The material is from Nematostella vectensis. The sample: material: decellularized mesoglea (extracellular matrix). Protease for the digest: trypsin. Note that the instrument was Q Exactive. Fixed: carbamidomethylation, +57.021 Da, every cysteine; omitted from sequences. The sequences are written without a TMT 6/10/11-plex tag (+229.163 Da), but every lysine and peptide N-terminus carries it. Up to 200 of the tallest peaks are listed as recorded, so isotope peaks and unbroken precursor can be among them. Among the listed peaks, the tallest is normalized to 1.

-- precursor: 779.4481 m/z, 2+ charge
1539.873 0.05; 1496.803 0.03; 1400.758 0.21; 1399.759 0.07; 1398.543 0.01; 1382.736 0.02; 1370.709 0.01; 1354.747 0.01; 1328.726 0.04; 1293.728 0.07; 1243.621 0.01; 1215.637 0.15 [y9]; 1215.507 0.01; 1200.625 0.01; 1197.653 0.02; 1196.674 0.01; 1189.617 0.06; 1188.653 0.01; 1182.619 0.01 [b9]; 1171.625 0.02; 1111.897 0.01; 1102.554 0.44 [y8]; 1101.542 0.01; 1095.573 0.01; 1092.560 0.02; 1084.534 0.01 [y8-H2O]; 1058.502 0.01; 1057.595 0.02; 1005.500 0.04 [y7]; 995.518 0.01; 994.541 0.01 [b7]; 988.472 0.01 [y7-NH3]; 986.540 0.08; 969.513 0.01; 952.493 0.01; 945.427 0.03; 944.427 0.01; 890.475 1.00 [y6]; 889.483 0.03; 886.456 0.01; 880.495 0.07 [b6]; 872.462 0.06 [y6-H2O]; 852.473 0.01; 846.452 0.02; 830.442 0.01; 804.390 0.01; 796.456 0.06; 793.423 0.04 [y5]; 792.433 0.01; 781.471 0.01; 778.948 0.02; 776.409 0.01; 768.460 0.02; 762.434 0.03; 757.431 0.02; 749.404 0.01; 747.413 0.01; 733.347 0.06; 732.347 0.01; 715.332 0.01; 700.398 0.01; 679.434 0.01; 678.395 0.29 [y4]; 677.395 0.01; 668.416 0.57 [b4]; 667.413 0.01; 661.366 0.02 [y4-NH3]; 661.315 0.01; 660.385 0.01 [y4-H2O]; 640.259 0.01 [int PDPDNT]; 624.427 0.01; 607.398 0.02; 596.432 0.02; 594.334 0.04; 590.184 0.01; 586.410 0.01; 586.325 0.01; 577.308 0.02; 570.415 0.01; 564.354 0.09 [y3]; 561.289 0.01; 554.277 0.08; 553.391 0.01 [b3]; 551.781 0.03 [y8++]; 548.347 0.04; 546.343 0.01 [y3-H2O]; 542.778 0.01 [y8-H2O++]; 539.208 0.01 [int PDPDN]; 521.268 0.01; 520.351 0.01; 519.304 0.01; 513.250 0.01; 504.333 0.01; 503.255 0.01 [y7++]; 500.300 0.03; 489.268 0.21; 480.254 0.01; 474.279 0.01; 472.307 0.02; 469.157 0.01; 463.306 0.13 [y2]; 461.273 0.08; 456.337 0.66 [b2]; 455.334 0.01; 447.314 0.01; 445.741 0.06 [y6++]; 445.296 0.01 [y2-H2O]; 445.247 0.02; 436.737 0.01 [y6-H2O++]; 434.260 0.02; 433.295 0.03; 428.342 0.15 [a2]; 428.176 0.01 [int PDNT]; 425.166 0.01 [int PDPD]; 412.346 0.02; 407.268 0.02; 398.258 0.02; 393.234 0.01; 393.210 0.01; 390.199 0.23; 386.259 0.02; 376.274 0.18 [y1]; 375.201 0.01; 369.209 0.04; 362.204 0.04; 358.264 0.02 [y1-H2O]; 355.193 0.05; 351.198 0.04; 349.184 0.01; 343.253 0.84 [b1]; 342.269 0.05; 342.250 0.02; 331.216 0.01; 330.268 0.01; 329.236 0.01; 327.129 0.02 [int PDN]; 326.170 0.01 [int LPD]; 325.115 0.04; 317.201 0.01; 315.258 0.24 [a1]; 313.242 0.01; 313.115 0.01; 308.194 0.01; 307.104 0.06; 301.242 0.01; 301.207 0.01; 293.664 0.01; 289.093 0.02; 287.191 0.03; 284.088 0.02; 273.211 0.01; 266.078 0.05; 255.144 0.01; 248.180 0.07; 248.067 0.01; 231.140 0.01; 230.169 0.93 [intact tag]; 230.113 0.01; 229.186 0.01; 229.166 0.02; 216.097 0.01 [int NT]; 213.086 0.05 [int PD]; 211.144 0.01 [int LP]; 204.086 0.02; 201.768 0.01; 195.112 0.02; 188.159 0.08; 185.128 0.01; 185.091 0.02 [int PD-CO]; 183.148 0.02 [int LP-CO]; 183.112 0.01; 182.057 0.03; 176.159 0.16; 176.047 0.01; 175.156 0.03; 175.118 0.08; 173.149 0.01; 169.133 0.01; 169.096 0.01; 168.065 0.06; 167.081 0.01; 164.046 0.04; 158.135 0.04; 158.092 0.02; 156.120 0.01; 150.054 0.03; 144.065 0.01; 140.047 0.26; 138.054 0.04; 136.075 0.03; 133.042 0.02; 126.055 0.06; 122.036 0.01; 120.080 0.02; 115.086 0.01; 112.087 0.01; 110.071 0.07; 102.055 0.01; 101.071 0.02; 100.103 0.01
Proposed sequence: LLPDPDNTSK, high
Monoisotopic mass: 1556.8816 Da | Cleavages seen: 9 of 9 | Source protein: protein kinase C (NEMVEDRAFT_v1g93932, A7RUL8) | Location: 94-103 | Stretches of unproven order: none